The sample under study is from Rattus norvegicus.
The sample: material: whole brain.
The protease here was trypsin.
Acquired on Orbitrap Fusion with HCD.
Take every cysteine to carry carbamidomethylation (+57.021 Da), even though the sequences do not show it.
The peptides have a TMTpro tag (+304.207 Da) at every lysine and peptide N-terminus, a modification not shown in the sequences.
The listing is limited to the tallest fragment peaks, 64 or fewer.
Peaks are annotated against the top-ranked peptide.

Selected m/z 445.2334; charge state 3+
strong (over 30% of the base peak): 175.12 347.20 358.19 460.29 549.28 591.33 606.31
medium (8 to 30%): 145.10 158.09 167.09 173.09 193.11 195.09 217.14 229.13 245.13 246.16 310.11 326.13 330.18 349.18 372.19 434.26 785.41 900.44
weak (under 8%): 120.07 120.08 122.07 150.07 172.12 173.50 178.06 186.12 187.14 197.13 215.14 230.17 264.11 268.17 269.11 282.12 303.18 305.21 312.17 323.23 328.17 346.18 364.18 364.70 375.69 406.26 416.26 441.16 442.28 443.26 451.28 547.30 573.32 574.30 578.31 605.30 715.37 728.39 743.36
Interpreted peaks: y1 +R at 175.12; y2 +A at 246.16; y3 +T at 347.20; y4 +I at 460.29; y5 +M at 591.33; y6 +H at 728.39; y6++ at 364.70; y7 +G at 785.41; y8 +D at 900.44; b1 +E at 434.26; b2 +D at 549.28; b3 +G at 606.31; b4 +H at 743.36; b4++ at 372.19; y1-NH3 at 158.09; y2-NH3 at 229.13; y3-NH3 at 330.18; y4-H2O at 442.28; y4-NH3 at 443.26; y5-H2O at 573.32; y5-NH3 at 574.30; a1 at 406.26; a3 at 578.31; a4 at 715.37; TA-CO internal at 145.10; GH-CO internal at 167.09; TA internal at 173.09; IT-CO internal at 187.14; GH internal at 195.09; IT-H2O internal at 197.13; IT internal at 215.14; MI-CO internal at 217.14; MI internal at 245.13; HM internal at 269.11; DGH internal at 310.11; GHM internal at 326.13; MIT-H2O internal at 328.17; MIT internal at 346.18; DGHM internal at 441.16; cleaved tag at 305.21
Suggested sequence: EDGHMITAR (99%)
Bond coverage: 8 of 8
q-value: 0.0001
Source protein: Mitochondrial amidoxime reducing component 2 (Mtarc2, O88994)
Position in protein: 98-106
Organism: Rattus norvegicus